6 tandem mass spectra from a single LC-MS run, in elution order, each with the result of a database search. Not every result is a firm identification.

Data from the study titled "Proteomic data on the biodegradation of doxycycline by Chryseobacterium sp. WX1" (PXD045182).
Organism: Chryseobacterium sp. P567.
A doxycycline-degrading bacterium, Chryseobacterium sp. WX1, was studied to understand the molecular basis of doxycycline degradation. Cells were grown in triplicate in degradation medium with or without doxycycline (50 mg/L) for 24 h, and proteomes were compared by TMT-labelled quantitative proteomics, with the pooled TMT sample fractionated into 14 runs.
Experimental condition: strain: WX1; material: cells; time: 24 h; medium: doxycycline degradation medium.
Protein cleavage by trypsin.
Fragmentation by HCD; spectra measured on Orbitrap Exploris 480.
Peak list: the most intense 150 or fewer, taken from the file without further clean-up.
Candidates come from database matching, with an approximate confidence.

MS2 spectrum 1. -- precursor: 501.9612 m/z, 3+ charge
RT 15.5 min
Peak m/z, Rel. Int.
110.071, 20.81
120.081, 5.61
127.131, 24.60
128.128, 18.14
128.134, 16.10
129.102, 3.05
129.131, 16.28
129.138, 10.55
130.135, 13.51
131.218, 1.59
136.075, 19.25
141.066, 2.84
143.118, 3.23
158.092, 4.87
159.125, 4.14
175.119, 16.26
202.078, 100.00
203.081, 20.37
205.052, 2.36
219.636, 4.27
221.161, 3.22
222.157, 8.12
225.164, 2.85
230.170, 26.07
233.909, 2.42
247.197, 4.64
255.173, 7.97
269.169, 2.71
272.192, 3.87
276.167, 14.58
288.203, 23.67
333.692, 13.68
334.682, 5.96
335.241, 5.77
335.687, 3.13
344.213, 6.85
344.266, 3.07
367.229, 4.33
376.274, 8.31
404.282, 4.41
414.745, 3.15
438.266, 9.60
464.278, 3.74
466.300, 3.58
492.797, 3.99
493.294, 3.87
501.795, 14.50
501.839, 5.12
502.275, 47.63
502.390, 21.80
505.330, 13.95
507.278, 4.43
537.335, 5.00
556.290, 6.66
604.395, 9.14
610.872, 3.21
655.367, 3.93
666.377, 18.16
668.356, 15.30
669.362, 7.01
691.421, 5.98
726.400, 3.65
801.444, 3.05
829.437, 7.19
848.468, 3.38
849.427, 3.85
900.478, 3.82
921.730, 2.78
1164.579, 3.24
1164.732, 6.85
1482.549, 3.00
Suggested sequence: [TMT6plex]-HAVEFSIN[Deamidated]K[TMT6plex] 0.80 or [TMT6plex]-HAVEFSINK[TMT6plex] as its M+1 isotope 0.10
A deamidated peptide is hard to tell from a heavier isotope of the unmodified one.
Source protein: N-acetyl-alpha-D-glucosaminyl L-malate synthase BshA (bshA, A0A5R9PMK5)
Position in protein: 136-144
Peak assignments for the leading candidate: y1 (376.274), y3 (604.395), y4 (691.421), b1 (367.229), b2 (438.266), b2(2+) (219.636), b3 (537.335), b3(2+) (269.169), b4 (666.377), b4(2+) (333.692), b6 (900.478), b7(2+) (507.278), b8-NH3(2+) (556.290), immonium H (110.071), immonium F (120.081), cleaved tag (230.170), reporter ion (127.131), reporter ion (128.128), reporter ion (128.134), reporter ion (129.131), reporter ion (129.138), reporter ion (130.135)

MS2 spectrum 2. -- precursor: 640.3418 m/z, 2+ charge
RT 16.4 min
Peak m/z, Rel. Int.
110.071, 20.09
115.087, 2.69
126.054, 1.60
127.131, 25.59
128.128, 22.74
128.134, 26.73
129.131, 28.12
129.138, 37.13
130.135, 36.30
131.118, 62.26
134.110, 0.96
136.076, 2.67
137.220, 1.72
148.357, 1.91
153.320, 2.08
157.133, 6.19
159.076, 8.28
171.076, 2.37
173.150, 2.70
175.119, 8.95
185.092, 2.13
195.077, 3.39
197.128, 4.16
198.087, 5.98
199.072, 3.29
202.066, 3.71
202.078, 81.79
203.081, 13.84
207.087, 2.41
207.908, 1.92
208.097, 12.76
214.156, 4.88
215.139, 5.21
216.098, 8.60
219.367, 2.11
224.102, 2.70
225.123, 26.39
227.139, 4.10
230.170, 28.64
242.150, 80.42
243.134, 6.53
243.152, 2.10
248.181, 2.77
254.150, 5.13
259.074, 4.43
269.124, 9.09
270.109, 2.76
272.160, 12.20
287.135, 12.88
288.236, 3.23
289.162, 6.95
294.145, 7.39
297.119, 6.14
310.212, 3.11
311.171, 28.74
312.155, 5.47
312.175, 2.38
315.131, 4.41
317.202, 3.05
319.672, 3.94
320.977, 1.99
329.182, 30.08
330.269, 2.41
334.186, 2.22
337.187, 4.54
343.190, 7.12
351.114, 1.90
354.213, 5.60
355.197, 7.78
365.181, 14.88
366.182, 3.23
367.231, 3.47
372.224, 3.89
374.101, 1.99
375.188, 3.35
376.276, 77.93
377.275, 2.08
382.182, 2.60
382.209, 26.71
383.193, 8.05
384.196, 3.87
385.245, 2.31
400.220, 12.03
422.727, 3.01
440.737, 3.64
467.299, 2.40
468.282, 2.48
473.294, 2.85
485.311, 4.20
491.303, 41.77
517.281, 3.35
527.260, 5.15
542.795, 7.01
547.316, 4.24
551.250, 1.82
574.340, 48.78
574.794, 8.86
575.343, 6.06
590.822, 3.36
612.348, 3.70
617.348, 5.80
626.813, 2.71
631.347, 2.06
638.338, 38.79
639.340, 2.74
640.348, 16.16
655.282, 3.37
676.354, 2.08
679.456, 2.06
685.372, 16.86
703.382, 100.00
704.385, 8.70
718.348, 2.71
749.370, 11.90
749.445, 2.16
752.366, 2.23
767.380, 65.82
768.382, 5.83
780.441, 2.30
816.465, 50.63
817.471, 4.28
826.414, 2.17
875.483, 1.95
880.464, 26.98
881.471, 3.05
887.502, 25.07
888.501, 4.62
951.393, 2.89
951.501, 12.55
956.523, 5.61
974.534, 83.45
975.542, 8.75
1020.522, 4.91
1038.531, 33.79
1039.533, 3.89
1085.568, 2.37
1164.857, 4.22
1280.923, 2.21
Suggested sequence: LQSAIEM[Oxidation]DK[TMT6plex] 0.99
Elemental formula: C51[13C]4H95N12[15N]O19S
Error: -0.2 ppm
Matched intensity: 71%
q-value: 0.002
Peak assignments: y1 (376.276), y2 (491.303), y3 (638.338), y4 (767.380), y5 (880.464), y5(2+) (440.737), y6 (951.501), y7 (1038.531), b2 (242.150), b3 (329.182), b4 (400.220), y2-H2O (473.294), y3-CH4SO (574.340), y4-CH4SO (703.382), y4-H2O (749.370), y4-H2O(2+) (375.188), y5-CH4SO (816.465), y6-CH4SO (887.502), y7-CH4SO (974.534), y7-H2O (1020.522), y8-H2O(2+) (574.794), b2-NH3 (225.123), b3-H2O (311.171), b3-NH3 (312.155), b4-H2O (382.209), b4-NH3 (383.193), a2 (214.156), a4 (372.224), int SA (159.076), int QS-H2O (198.087), int IE-CO (215.139), int QS (216.098), int IE (243.134), int SAI-H2O (254.150), int QSA-H2O (269.124), int SAI (272.160), int QSA (287.135), cleaved tag (230.170), reporter ion (127.131), reporter ion (128.128), reporter ion (128.134), reporter ion (129.131), reporter ion (129.138), reporter ion (130.135), b2 13C (243.152), b3-H2O 13C (312.175), y1 13C (377.275), b4-NH3 13C (384.196), y3-CH4SO 13C (575.343), y3 13C (639.340), y4-CH4SO 13C (704.385), y4 13C (768.382), y5-CH4SO 13C (817.471), y5 13C (881.471), y6-CH4SO 13C (888.501), y7-CH4SO 13C (975.542), y7 13C (1039.533)

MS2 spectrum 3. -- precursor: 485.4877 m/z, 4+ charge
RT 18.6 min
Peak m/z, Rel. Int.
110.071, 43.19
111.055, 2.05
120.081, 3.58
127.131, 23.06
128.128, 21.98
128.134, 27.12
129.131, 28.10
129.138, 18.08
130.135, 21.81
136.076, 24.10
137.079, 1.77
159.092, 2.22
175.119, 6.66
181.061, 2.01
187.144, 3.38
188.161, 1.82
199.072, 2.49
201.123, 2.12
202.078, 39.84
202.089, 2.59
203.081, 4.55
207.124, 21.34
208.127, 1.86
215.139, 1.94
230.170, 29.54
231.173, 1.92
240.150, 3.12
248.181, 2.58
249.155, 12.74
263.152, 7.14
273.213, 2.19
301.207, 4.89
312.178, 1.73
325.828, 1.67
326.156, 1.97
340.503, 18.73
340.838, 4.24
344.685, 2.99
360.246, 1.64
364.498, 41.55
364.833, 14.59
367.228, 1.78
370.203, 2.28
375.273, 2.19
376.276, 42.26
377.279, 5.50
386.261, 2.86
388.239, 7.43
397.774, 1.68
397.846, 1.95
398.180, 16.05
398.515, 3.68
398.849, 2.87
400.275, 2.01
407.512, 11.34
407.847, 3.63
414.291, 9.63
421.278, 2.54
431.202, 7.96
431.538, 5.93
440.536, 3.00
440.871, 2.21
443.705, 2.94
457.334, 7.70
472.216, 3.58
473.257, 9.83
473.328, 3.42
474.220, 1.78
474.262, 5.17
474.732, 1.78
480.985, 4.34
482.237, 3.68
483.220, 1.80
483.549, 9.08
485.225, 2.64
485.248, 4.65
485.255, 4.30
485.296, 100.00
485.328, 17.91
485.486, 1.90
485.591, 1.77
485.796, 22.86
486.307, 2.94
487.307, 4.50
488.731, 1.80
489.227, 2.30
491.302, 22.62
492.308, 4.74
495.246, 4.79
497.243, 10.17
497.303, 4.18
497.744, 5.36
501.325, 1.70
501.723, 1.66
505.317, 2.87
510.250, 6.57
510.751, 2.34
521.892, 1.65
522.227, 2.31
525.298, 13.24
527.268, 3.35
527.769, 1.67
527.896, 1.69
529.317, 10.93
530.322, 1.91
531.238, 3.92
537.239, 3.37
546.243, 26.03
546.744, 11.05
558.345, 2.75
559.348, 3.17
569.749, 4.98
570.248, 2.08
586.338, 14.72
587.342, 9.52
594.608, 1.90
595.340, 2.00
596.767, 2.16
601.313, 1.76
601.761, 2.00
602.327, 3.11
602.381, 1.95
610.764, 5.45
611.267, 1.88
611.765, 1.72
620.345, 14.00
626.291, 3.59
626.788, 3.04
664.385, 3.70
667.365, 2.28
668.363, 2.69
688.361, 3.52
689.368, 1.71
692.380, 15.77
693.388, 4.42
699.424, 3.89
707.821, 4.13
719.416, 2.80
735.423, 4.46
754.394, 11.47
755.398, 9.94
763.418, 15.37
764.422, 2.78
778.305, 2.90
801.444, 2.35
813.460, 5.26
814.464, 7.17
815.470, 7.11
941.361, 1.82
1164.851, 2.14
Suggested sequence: unassigned

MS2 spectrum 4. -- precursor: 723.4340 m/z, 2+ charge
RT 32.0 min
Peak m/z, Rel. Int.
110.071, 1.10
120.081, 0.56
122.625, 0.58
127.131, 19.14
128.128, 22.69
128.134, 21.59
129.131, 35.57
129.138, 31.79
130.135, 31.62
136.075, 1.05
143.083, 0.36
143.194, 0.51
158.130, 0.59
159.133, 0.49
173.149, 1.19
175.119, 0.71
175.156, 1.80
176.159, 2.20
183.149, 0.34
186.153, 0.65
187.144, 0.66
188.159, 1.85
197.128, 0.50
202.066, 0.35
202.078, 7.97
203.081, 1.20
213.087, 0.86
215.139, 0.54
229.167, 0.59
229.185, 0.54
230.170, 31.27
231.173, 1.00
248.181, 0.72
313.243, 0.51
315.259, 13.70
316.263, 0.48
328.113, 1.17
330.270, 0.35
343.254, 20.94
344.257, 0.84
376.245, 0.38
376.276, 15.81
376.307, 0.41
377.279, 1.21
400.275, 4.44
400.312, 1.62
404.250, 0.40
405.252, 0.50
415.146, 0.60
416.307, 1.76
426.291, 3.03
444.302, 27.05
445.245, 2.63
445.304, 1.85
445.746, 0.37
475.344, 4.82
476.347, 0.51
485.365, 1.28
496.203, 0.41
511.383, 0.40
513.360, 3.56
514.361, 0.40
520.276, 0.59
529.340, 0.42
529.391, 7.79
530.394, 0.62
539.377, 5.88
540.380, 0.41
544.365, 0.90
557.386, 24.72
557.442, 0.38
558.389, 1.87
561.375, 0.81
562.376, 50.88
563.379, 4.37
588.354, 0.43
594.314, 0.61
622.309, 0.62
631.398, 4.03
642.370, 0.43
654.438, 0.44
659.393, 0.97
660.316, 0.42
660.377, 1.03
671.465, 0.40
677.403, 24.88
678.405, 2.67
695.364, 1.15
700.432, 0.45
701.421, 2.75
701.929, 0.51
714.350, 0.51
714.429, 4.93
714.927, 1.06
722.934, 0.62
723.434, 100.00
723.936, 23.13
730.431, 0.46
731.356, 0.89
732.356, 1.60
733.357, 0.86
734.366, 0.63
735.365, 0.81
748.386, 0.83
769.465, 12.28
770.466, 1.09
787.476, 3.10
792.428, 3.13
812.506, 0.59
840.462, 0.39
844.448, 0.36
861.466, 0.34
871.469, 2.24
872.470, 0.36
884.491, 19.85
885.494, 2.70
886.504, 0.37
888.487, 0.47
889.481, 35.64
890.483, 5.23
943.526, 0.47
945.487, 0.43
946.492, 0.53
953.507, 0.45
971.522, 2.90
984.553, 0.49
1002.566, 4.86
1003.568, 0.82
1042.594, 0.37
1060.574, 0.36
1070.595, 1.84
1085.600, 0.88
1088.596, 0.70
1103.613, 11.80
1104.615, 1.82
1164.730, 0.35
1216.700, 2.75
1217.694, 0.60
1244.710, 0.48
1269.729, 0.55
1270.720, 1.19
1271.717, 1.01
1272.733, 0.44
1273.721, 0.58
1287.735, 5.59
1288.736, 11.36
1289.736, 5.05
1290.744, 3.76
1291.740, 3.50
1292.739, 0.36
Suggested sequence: [TMT6plex]-ITLPDN[Deamidated]SVK[TMT6plex] 0.99
Elemental formula: C59[13C]8H114N12[15N]2O20
Error: -0.6 ppm
Matched intensity: 86%
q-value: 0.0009
Source protein: Threonine--tRNA ligase (thrS, A0A1Z3W040)
Position in protein: 4-12
Peak assignments: y1 (376.276), y2 (475.344), y3 (562.376), y4 (677.403), y5 (792.428), y6 (889.481), y6(2+) (445.245), y7 (1002.566), y8 (1103.613), b1 (343.254), b2 (444.302), b3 (557.386), b4 (654.438), b5 (769.465), b6 (884.491), b7 (971.522), b8 (1070.595), y3-H2O (544.365), y4-H2O (659.393), y4-NH3 (660.377), y6-H2O (871.469), y7-H2O (984.553), y8-H2O (1085.600), b2-H2O (426.291), b3-H2O (539.377), b7-H2O (953.507), a1 (315.259), a2 (416.307), a3 (529.391), a7 (943.526), a8 (1042.594), precursor-H2O(2+) (714.429), precursor(2+) (723.434), int TL-CO (187.144), int TL-H2O (197.128), int PD (213.087), int TL (215.139), int PDN[Deamidated] (328.113), int PDN[Deamidated]S (415.146), cleaved tag (230.170), reporter ion (127.131), reporter ion (128.128), reporter ion (128.134), reporter ion (129.131), reporter ion (129.138), reporter ion (130.135), cleaved tag 13C (231.173), a1 13C (316.263), b1 13C (344.257), y1 13C (377.279), b2 13C (445.304), y6(2+) 13C (445.746), y2 13C (476.347), a3 13C (530.394), b3-H2O 13C (540.380), b3 13C (558.389), y3 13C (563.379), y4 13C (678.405), precursor-H2O(2+) 13C (714.927), precursor(2+) 13C (723.936), b5 13C (770.466), y6-H2O 13C (872.470), b6 13C (885.494), b6 13C2 (886.504), y6 13C (890.483), y7 13C (1003.568), y8 13C (1104.615)

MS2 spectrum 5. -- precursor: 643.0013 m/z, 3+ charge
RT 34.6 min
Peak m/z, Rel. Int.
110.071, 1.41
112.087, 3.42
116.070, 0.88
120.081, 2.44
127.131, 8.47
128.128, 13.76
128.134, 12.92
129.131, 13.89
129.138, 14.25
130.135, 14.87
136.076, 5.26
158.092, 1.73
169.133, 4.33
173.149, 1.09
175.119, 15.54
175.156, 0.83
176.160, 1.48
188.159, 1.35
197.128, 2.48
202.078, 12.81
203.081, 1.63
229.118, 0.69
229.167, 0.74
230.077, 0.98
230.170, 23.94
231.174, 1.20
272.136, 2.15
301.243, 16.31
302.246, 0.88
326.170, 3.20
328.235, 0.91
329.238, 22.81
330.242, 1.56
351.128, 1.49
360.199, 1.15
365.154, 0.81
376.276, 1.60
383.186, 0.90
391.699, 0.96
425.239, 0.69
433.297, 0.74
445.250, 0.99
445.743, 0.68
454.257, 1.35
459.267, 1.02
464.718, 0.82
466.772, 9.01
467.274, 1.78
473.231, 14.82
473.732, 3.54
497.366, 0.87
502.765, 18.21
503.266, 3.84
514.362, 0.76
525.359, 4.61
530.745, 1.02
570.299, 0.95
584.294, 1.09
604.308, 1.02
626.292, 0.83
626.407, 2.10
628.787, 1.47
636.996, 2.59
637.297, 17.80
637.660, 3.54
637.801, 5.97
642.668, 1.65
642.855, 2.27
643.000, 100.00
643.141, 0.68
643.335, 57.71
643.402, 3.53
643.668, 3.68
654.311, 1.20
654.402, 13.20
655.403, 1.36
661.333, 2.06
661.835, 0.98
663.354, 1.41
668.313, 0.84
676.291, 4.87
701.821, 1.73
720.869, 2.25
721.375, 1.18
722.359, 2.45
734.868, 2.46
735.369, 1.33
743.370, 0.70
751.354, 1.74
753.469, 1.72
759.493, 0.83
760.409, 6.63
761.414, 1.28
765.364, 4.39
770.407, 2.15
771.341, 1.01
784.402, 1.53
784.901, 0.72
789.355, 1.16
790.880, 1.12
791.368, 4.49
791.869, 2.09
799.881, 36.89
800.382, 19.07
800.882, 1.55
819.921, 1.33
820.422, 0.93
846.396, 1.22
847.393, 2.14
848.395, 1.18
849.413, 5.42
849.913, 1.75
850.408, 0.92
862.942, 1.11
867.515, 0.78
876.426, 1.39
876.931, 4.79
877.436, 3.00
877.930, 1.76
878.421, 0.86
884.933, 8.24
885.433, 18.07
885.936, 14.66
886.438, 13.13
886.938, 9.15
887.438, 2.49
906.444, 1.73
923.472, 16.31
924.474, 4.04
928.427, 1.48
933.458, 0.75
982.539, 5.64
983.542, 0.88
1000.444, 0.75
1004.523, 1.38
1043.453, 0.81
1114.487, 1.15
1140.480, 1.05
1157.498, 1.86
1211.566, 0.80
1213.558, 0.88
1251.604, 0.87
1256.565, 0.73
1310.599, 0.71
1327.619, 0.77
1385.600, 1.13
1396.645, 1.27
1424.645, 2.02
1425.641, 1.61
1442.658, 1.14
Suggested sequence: [TMT6plex]-VPVEVNDYPGFVANR with a sodium ion in place of a proton (+21.982 Da); the site is not settled 0.90
Peak assignments: y1 (175.119), y3 (360.199), y4 (459.267), y6 (663.354), y7 (760.409), y8 (923.472), y9(2+) (530.745), y11(2+) (637.297), y12(2+) (701.821), y13(2+) (751.354), y14(2+) (799.881), b1 (329.238), b3 (525.359), b4 (654.402), b5 (753.469), b6 (867.515), b7 (1004.523), y1-NH3 (158.092), y2-NH3 (272.136), y8-NH3 (906.444), y9-NH3 (1043.453), y10-NH3 (1157.498), y11-NH3 (1256.565), y11-NH3(2+) (628.787), y12-NH3 (1385.600), y14-H2O(2+) (790.880), y14-NH3(2+) (791.368), a1 (301.243), a3 (497.366), a4 (626.407), precursor-H2O(3+) (636.996), precursor(3+) (643.000), int PV-CO (169.133), int PV (197.128), int VE (229.118), int PVE (326.170), int VND[Cation:Na] (351.128), int PVEV (425.239), int PVEVND[Cation:Na] (676.291), immonium R-NH3 (112.087), immonium F (120.081), immonium Y (136.076), cleaved tag (230.170), reporter ion (127.131), reporter ion (128.128), reporter ion (128.134), reporter ion (129.131), reporter ion (129.138), reporter ion (130.135), cleaved tag 13C (231.174), a1 13C (302.246), b1 13C (330.242), y11(2+) 13C (637.801), precursor(3+) 13C (643.335), precursor(3+) 13C2 (643.668), b4 13C (655.403), y7 13C (761.414), y14-NH3(2+) 13C (791.869), y14(2+) 13C (800.382), y14(2+) 13C2 (800.882), y8 13C (924.474)

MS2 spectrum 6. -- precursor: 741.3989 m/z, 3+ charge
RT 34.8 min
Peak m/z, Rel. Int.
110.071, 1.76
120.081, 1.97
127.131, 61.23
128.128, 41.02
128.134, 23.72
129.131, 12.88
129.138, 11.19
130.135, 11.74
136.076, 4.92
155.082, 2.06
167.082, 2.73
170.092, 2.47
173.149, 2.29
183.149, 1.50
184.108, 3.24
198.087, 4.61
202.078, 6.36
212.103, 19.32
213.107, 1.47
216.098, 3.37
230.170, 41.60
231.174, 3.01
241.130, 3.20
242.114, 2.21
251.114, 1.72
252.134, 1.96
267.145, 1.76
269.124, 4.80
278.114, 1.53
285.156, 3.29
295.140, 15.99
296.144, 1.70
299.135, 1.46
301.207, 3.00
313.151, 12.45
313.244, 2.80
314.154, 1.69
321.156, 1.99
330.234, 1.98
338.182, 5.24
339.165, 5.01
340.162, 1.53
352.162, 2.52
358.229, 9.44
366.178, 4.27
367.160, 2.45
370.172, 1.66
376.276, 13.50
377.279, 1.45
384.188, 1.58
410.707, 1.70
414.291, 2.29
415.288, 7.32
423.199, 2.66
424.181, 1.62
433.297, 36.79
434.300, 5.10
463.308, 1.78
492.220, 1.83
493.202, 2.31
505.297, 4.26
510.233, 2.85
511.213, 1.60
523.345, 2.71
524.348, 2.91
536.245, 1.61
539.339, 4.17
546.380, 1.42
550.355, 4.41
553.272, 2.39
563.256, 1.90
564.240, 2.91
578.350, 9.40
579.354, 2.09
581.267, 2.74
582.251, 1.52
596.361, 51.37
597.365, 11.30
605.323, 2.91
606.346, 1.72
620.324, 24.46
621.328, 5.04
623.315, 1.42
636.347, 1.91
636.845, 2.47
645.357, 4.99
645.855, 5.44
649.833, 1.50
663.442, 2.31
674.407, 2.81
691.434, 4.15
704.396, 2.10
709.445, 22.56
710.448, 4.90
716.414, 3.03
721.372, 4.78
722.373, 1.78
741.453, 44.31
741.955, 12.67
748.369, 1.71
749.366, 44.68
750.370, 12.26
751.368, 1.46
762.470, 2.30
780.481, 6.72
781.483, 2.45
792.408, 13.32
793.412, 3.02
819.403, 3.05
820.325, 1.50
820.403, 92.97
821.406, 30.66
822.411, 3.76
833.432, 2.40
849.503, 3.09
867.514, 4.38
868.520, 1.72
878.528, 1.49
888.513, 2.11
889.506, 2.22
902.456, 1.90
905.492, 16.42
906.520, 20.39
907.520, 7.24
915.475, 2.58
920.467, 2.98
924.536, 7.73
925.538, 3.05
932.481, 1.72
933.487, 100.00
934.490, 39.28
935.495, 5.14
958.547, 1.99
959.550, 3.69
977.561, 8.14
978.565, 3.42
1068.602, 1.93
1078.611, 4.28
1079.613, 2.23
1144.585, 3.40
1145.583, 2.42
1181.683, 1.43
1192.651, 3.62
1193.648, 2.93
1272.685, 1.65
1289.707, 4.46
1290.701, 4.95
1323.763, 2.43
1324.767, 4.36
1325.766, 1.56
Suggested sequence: [TMT6plex]-QFDEALPNTAGS[Dehydrated]ALYGK[TMT6plex] 0.70 or anything else 0.30
Peak assignments: y1 (376.276), y2 (433.297), y3 (596.361), y4 (709.445), y5 (780.481), y6 (849.503), y7 (906.520), y8 (977.561), y9 (1078.611), y10 (1192.651), y11 (1289.707), y11(2+) (645.357), b1 (358.229), b2 (505.297), b3 (620.324), b4 (749.366), b5 (820.403), b6 (933.487), b8 (1144.585), y2-H2O (415.288), y3-H2O (578.350), y4-H2O (691.434), y7-H2O (888.513), y7-NH3 (889.506), y8-H2O (959.550), y11-NH3 (1272.685), y11-H2O(2+) (636.347), y11-NH3(2+) (636.845), b6-H2O (915.475), a1 (330.234), a4 (721.372), a5 (792.408), a6 (905.492), int PN-CO (184.108), int AGS[Dehydrated] (198.087), int PN (212.103), int NT (216.098), int AGS[Dehydrated]A (269.124), int PNT-H2O (295.140), int TAGS[Dehydrated] (299.135), int PNT (313.151), int PNTA (384.188), int PNTAGS[Dehydrated] (510.233), immonium F (120.081), immonium Y (136.076), cleaved tag (230.170), reporter ion (127.131), reporter ion (128.128), reporter ion (128.134), reporter ion (129.131), reporter ion (129.138), reporter ion (130.135), int PN 13C (213.107), cleaved tag 13C (231.174), int PNT-H2O 13C (296.144), int PNT 13C (314.154), y1 13C (377.279), y2 13C (434.300), y3-H2O 13C (579.354), y3 13C (597.365), b3 13C (621.328), y11(2+) 13C (645.855), y4 13C (710.448), a4 13C (722.373), b4 13C (750.370), b4 13C2 (751.368), y5 13C (781.483), a5 13C (793.412), b5 13C (821.406), b5 13C2 (822.411), y7 13C (907.520), b6 13C (934.490), b6 13C2 (935.495), y8 13C (978.565), y9 13C (1079.613), b8 13C (1145.583), y10 13C (1193.648), y11 13C (1290.701)